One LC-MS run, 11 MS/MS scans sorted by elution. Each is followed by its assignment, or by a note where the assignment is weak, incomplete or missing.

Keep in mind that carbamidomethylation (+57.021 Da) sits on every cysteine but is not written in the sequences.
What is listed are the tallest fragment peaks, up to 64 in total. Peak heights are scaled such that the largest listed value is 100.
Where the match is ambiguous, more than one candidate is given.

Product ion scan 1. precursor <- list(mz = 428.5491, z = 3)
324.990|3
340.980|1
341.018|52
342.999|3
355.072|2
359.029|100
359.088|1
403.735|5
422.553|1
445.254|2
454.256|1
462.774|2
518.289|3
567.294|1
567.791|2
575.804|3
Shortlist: {"RPRPALDTQDD": "90%"}
Chemical formula: C52H86N18O20
Cleavages seen: 4 of 10
Protein match: Protein QmcA (MXAN_3984, Q1D5A9)
Fragment assignments: 403.735 -> b7^2, 575.804 -> b10^2, 518.289 -> b9^2, 445.254 -> b8-H2O^2, 567.791 -> b10-NH3^2 13C, 567.294 -> b10-NH3^2, 454.256 -> b8^2, 422.553 -> precursor-H2O^3

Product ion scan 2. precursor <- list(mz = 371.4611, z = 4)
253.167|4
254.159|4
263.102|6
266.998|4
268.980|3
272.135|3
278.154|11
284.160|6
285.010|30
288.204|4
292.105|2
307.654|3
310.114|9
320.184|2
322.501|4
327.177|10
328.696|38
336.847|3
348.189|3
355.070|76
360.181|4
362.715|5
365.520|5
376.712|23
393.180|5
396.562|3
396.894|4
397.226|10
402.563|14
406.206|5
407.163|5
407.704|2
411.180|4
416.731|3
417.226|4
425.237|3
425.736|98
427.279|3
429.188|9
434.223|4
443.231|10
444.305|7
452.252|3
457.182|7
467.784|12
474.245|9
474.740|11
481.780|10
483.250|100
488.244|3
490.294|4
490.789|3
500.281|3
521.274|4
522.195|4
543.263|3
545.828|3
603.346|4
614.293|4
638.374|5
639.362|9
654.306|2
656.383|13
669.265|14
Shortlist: {"RPQDRVPLKDMK": "90%"}
Chemical formula: C63H111N21O18S
Cleavages seen: 7 of 11
Protein match: Aconitate hydratase (acnA, Q1DCK3)
Fragment assignments: 376.712 -> b6^2, 402.563 -> b10^3, 278.154 -> y2, 481.780 -> b8^2, 327.177 -> b5^2, 393.180 -> y3, 521.274 -> y4, 254.159 -> b2, 603.346 -> b10^2, 425.237 -> b7^2, 545.828 -> b9^2
Probably mixed in: FDGHPDLRR (3+), giving 263.102 -> b2, 444.305 -> y3, 457.182 -> b4, 656.383 -> y5, 669.265 -> b6

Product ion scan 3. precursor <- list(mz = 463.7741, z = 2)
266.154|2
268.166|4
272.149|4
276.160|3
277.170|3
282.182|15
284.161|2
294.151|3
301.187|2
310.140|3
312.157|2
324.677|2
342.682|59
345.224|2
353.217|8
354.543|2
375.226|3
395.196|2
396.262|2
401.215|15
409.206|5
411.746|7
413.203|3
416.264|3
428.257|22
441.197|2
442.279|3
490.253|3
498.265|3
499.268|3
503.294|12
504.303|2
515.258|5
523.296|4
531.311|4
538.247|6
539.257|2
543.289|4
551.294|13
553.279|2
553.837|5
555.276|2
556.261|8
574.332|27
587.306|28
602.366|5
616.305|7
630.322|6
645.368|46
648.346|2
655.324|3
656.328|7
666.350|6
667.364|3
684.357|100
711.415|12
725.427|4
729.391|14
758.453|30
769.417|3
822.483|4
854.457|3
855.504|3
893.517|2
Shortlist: {"APLAASAVAR": "99%"}
Chemical formula: C40H71N13O12
Cleavages seen: 7 of 9
Protein match: L-seryl-tRNA(Sec) selenium transferase (selA, Q1D729)
Fragment assignments: 645.368 -> y7, 758.453 -> y8, 574.332 -> y6, 428.257 -> y9^2, 282.182 -> b3, 503.294 -> y5, 353.217 -> b4, 416.264 -> y4, 855.504 -> y9, 345.224 -> y3
Probably mixed in: AGLPPDVEK (2+), giving 375.226 -> y3, 490.253 -> y4, 587.306 -> y5, 684.357 -> y6, 854.457 -> y8

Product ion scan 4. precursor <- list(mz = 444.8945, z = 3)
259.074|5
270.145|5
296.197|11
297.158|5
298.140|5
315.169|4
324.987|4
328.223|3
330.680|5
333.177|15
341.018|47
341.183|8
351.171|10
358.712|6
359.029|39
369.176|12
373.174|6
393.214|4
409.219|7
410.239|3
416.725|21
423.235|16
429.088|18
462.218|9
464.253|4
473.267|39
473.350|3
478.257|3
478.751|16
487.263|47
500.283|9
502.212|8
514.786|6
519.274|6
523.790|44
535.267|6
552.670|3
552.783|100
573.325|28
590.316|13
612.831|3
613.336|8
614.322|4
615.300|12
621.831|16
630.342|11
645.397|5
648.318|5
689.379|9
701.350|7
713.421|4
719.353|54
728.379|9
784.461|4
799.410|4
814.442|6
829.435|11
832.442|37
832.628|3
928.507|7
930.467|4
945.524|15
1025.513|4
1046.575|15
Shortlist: {"SQERINAMDLR": "75%"}
Fragment assignments: 719.353 -> y6, 832.442 -> y7, 416.725 -> y7^2, 351.171 -> y6-H2O^2, 728.379 -> b6, 701.350 -> y6-H2O, 814.442 -> y7-H2O, 614.322 -> b5, 799.410 -> b7, 930.467 -> b8

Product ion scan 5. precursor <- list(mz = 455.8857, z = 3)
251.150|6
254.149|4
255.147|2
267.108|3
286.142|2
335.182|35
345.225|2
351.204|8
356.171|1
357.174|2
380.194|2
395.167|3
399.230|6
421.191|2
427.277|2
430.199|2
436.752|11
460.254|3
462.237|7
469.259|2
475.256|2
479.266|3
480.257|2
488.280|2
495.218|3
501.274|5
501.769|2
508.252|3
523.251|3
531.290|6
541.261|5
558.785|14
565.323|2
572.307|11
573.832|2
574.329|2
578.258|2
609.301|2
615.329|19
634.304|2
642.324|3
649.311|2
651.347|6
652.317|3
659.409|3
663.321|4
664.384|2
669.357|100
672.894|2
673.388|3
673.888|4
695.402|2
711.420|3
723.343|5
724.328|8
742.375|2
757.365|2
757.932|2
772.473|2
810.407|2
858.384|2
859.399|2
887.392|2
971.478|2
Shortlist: {"GAEHITDYQFGK": "90%"}
Chemical formula: C61H88N16O20
Cleavages seen: 6 of 11
Protein match: CENP-V/GFA domain-containing protein (MXAN_5977, Q1CZR1)
Fragment assignments: 351.204 -> y3, 724.328 -> b7, 462.237 -> y4-NH3, 479.266 -> y4, 508.252 -> b5, 642.324 -> y5, 395.167 -> b4, 858.384 -> y7, 757.365 -> y6, 609.301 -> b6, 421.191 -> y7-NH3^2, 859.399 -> a8, 887.392 -> b8, 971.478 -> y8
Probably mixed in: IHGATGDALADAVR (3+), giving 251.150 -> b2, 345.225 -> y3, 460.254 -> y4, 480.257 -> b5, 531.290 -> y5, 723.343 -> b8

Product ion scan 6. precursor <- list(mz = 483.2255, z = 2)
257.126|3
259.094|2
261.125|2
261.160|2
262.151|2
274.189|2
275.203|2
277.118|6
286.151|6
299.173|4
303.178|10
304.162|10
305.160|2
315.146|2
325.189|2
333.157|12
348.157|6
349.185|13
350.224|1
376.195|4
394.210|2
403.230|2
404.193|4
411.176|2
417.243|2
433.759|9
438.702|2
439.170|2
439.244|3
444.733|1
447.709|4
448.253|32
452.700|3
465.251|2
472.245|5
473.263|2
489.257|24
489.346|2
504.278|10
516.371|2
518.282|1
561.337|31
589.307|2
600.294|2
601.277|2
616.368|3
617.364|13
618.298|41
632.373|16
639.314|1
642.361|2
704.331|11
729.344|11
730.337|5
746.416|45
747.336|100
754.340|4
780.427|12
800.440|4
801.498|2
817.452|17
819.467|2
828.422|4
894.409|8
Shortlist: {"AFEEWQR": "99%"}
Chemical formula: C44H60N12O13
Cleavages seen: 5 of 6
Protein match: Transcriptional regulator (MXAN_5814, Q1D072)
Fragment assignments: 747.336 -> y5, 618.298 -> y4, 489.257 -> y3, 729.344 -> y5-H2O, 303.178 -> y2, 894.409 -> y6, 286.151 -> y2-NH3, 348.157 -> b3, 447.709 -> y6^2, 600.294 -> y4-H2O, 601.277 -> y4-NH3, 438.702 -> y6-H2O^2

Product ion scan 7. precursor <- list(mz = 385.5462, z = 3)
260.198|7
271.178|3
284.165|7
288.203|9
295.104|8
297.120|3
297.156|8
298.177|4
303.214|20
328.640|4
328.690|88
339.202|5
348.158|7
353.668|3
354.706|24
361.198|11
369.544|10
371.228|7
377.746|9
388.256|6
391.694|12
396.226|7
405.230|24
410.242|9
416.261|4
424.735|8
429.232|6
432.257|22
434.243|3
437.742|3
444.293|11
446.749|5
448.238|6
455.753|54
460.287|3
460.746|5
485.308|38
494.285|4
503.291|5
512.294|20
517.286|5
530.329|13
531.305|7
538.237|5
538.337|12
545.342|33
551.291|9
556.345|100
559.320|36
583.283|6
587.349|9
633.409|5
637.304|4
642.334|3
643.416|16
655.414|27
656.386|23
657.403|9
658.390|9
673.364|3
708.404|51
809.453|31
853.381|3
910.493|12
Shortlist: {"MITTYLEKR": "99%"}
Chemical formula: C51H87N13O15S
Cleavages seen: 7 of 8
Protein match: Probable GTP-binding protein EngB (engB, Q1D7Z0)
Fragment assignments: 455.753 -> y7^2, 708.404 -> y5, 545.342 -> y4, 809.453 -> y6, 354.706 -> y5^2, 405.230 -> y6^2, 432.257 -> y3, 303.214 -> y2, 512.294 -> y8^2, 910.493 -> y7, 396.226 -> y6-H2O^2, 371.228 -> internal LEK, 446.749 -> y7-H2O^2, 503.291 -> y8-H2O^2

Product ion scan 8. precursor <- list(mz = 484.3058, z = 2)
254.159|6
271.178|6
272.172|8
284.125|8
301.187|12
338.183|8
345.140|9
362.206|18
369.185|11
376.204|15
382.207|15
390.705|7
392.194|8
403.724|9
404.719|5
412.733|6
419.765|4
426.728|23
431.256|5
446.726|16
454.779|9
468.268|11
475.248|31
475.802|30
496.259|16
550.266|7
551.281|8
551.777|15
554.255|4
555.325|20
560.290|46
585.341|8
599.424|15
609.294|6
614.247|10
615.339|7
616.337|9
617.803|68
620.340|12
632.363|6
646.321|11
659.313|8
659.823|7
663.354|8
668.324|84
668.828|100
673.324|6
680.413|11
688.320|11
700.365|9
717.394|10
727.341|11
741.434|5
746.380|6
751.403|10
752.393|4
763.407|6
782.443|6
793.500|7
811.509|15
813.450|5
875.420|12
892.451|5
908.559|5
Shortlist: {"RPDLVVLR": "90%"}
Chemical formula: C43H78N14O11
Cleavages seen: 5 of 7
Protein match: Adventurous-gliding motility protein Z (aglZ, Q1D823)
Fragment assignments: 811.509 -> y7, 599.424 -> y5, 369.185 -> b3, 680.413 -> b6, 793.500 -> b7, 254.159 -> b2, 271.178 -> y2-NH3
Probably mixed in: GVLDGGGLPGK (2+), giving 301.187 -> y3, 585.341 -> y7, 700.365 -> y8, 813.450 -> y9

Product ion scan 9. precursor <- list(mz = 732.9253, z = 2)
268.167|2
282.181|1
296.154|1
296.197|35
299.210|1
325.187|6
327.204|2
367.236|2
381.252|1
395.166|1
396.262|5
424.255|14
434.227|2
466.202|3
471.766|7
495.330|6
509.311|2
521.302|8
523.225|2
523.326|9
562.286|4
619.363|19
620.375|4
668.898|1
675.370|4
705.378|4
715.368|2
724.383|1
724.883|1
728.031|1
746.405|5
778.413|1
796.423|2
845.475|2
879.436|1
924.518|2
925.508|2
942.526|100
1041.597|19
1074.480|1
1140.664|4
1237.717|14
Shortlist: {"AGVPVVPVALQGTEK": "99%"}
Chemical formula: C66H113N17O20
Cleavages seen: 10 of 14
Protein match: Acyltransferase domain protein (MXAN_6017, Q1CZM1)
Fragment assignments: 942.526 -> y9, 296.197 -> internal VPV, 1041.597 -> y10, 619.363 -> y12^2, 424.255 -> b5, 1237.717 -> y12, 523.326 -> b6, 521.302 -> y10^2, 471.766 -> y9^2, 325.187 -> b4, 495.330 -> a6, 746.405 -> y7, 396.262 -> a5, 1140.664 -> y11, 675.370 -> y6, 562.286 -> y5, 620.375 -> b7, 434.227 -> y4, 367.236 -> internal VPVA, 268.167 -> internal PVA, 845.475 -> y8, 924.518 -> y9-H2O, 925.508 -> y9-NH3, 509.311 -> internal PVALQ, 381.252 -> internal PVAL, 668.898 -> y13^2

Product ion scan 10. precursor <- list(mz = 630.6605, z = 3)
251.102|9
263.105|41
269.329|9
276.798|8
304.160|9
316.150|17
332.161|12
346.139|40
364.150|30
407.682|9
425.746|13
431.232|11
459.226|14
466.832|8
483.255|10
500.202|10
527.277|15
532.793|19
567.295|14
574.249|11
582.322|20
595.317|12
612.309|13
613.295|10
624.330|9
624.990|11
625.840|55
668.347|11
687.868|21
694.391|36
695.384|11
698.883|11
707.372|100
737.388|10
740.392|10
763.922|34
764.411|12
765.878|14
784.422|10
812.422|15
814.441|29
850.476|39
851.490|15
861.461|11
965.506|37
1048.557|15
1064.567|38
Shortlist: {"DFTLYSVVDGVVKYER": "99%"}
Chemical formula: C87H132N20O27
Cleavages seen: 11 of 15
Protein match: Large ribosomal subunit protein bL27 (rpmA, Q1DC96)
Fragment assignments: 707.372 -> y12^2, 625.840 -> y11^2, 263.105 -> b2, 346.139 -> b3-H2O, 850.476 -> y7, 1064.567 -> y9, 965.506 -> y8, 694.391 -> y5, 763.922 -> y13^2, 364.150 -> b3, 814.441 -> y14^2, 582.322 -> y10^2, 532.793 -> y9^2, 459.226 -> b4-H2O, 425.746 -> y7^2, 595.317 -> y4, 624.990 -> precursor-NH3^3, 483.255 -> y8^2, 251.102 -> internal YS, 304.160 -> y2

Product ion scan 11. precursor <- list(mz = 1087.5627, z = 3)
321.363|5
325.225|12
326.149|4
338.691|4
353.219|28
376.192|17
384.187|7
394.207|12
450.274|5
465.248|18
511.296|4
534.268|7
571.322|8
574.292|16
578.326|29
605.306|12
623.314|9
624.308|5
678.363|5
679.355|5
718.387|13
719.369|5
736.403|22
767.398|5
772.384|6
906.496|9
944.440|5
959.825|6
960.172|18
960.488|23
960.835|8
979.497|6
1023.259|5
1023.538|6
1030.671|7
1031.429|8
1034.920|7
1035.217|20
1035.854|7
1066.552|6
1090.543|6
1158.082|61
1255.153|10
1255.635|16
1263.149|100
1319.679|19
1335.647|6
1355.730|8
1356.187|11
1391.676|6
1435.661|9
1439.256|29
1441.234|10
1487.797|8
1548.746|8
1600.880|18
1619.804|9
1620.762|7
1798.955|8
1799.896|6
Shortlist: {"SAPQPAAIPLPGLGNSAVALTDEQHFQEVFR": "90%"}
Chemical formula: C146H226N40O45
Cleavages seen: 10 of 30
Protein match: Cell division protein FtsK (MXAN_5187, Q1D1Y3)
Fragment assignments: 1263.149 -> y23^2, 1158.082 -> y21^2, 1439.256 -> y27^2, 353.219 -> internal PAAI, 736.403 -> b8, 1319.679 -> y24^2, 465.248 -> internal PQPAA, 718.387 -> b8-H2O, 605.306 -> b7-H2O, 394.207 -> internal APQP, 1356.187 -> b27^2, 623.314 -> b7, 1619.804 -> y13, 1435.661 -> y11, 1548.746 -> y12, 384.187 -> b4, 534.268 -> b6-H2O, 1090.543 -> y8, 678.363 -> y5, 450.274 -> internal PAAIP, 719.369 -> b8-NH3

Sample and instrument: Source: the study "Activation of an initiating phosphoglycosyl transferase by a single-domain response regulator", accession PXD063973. Sampled organism(s): Myxococcus xanthus DK 1622. Experimental condition: strain: DK1622 background; material: cells. Digestion of the proteins employed trypsin. The peptide ions were fragmented by HCD; the mass spectrometer was Orbitrap Exploris 480.